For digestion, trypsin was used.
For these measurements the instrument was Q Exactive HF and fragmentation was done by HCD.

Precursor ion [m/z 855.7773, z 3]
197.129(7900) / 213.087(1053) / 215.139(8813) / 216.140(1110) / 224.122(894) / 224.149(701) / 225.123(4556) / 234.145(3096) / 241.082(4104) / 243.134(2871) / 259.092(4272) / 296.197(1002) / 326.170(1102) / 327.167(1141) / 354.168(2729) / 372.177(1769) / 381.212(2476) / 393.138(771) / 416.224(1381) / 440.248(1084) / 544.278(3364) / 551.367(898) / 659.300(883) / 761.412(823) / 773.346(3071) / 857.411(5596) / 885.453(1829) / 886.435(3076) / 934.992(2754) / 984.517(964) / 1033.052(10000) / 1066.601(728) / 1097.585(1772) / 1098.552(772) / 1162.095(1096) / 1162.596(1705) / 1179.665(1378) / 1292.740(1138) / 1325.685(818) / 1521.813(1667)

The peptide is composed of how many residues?
Residues: 22.

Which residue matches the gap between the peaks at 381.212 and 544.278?
The separation is 163.066, consistent with tyrosine (Y) at residue mass 163.063.

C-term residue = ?
K, lysine.

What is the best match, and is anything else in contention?
ELEEPVVVRPTSETIINDYFSK
Chance of being right: 0.99

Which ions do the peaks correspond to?
int. PV: 197.129
a2: 215.139
b2-H2O: 225.123
y2: 234.145
int. EE-H2O: 241.082
b2: 243.134
int. EE: 259.092
int. PVV: 296.197
int. EPV: 326.170
b3-H2O: 354.168
b3: 372.177
y3: 381.212
int. NDY: 393.138
y4: 544.278
int. PVVVR: 551.367
y5: 659.300
y6: 773.346
y15++: 885.453
y7: 886.435
y16++: 934.992
y17++: 984.517
y18++: 1033.052
y20++: 1162.095
y20++ isotope: 1162.596